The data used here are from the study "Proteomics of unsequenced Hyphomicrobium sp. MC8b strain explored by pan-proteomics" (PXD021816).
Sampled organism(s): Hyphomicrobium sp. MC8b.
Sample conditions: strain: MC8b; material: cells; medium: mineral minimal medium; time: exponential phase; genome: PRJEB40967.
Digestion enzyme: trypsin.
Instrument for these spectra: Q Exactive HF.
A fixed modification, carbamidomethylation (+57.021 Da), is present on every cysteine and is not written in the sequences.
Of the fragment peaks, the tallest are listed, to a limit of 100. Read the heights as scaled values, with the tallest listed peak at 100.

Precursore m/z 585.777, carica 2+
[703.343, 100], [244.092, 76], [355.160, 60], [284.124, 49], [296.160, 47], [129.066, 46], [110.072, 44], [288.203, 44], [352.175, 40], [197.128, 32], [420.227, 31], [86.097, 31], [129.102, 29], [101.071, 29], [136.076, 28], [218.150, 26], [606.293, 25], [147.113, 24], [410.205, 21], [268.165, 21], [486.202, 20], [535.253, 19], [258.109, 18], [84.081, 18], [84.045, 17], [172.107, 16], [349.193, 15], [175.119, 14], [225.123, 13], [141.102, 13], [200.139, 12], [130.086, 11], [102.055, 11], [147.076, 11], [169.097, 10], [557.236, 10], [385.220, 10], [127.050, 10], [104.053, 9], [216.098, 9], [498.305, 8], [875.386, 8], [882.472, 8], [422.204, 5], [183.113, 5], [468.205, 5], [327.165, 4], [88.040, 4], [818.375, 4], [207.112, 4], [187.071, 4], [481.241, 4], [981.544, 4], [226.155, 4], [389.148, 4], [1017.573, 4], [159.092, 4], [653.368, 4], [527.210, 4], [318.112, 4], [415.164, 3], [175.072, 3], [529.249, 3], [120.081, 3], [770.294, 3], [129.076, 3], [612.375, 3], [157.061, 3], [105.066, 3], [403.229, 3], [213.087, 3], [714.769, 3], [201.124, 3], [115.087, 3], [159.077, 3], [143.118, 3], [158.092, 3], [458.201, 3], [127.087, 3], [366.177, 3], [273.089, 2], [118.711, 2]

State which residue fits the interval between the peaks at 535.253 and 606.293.
Difference 71.040, in line with alanine (A) (residue mass 71.037).

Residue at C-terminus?
K, that is, lysine.

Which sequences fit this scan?
* [-17.0265]-QLAGDPADAMAK (99%)

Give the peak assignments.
[(703.343, "y7"), (244.092, "AGD internal"), (355.160, "PADA internal"), (284.124, "DPA internal"), (296.160, "b3"), (352.175, "y7^2"), (197.128, "a2"), (420.227, "y4"), (86.097, "L/I immonium"), (129.102, "y1-H2O"), (101.071, "Q immonium"), (218.150, "y2"), (606.293, "y6"), (147.113, "y1"), (268.165, "a3"), (486.202, "PADAM internal"), (535.253, "y5"), (258.109, "ADA internal"), (84.081, "K-NH3 immonium"), (84.045, "a1"), (349.193, "y3"), (225.123, "b2"), (200.139, "y2-H2O"), (130.086, "y1-NH3"), (557.236, "PADAMA internal"), (104.053, "M immonium"), (875.386, "y9"), (468.205, "b5"), (88.040, "D immonium"), (818.375, "y8"), (207.112, "b2-H2O"), (389.148, "ADAM internal"), (318.112, "DAM internal"), (201.124, "y2-NH3")]

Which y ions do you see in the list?
y1, y2, y3, y4, y5, y6, y7, y8 and y9.

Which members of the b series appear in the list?
b2, b3 and b5.